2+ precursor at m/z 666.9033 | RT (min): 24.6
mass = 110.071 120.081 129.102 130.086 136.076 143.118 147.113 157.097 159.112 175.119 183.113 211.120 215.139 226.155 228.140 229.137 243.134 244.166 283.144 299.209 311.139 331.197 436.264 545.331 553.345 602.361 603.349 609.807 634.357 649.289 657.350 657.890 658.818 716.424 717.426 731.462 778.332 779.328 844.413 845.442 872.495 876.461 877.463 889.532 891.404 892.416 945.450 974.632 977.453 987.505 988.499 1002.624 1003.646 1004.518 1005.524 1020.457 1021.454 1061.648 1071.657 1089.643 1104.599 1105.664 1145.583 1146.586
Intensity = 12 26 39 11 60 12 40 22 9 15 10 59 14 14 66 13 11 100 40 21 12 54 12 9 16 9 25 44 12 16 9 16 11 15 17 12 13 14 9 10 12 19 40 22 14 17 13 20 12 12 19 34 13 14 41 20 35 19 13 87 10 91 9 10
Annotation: 147.113 -> y1 +K, 244.166 -> y2 +P, 331.197 -> y3 +S, 602.361 -> y6 +TGI, 1105.664 -> y11, 553.345 -> y11 2+, 731.462 -> b7, 889.532 -> b9 +TG, 1002.624 -> b10 +I, 1089.643 -> b11 +S, 545.331 -> b11 2+, 129.102 -> y1-H2O, 130.086 -> y1-NH3, 226.155 -> y2-H2O, 211.120 -> b2-NH3, 872.495 -> b9-NH3, 436.264 -> b9-H2O 2+, 1071.657 -> b11-H2O, 1061.648 -> a11, 657.890 -> parent-H2O 2+
Peptide call: ARPPPLVTGISPK
ID confidence: 0.99
Mods: none
Molecular formula: C61H105N17O16
Matched intensity: 44%
Cleavages seen: 6 of 12
Precursor neutral mass: 1331.792 Da

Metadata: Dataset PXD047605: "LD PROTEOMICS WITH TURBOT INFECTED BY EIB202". This one is from Scophthalmus maximus. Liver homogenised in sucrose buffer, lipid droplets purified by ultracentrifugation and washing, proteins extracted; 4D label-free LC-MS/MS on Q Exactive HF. The sample: material: liver lipid droplets; time: 48 hours post-injection; treatment: PBS injection (control). The peptides come from proteins digested with trypsin. Instrument and fragmentation method: Q Exactive HF, HCD.